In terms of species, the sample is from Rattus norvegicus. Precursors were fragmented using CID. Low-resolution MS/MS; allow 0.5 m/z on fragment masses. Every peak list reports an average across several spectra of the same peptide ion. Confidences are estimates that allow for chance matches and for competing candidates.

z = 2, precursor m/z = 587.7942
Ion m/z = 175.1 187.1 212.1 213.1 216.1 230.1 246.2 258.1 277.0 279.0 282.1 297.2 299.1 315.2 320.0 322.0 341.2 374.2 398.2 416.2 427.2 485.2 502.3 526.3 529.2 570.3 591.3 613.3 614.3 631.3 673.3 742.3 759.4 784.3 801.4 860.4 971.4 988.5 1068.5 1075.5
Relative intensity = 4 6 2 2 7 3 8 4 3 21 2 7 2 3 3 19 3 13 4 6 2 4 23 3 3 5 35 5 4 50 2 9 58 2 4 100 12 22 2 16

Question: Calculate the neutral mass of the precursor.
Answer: 1173.574 Da. Working: subtract the proton mass 1.00728 from the m/z, then multiply by 2.

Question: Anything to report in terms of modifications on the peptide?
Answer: None.

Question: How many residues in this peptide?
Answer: 10 residues long.

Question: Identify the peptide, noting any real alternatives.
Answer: VSQTQEQQAR, 99%

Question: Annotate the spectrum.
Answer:
- 860.4: y7
- 759.4: y6
- 631.3: y5
- 502.3: y4
- 988.5: y8
- 1075.5: y9
- 374.2: y3
- 971.4: y8-NH3
- 742.3: y6-NH3
- 246.2: y2
- 297.2: b3-H2O
- 416.2: b4
- 187.1: b2
- 613.3: y5-H2O
- 485.2: y4-NH3
- 175.1: y1
- 398.2: b4-H2O
- 801.4: b7
- 526.3: b5-H2O
- 315.2: b3
- 529.2: y9-H2O 2+
- 673.3: b6
- 784.3: b7-NH3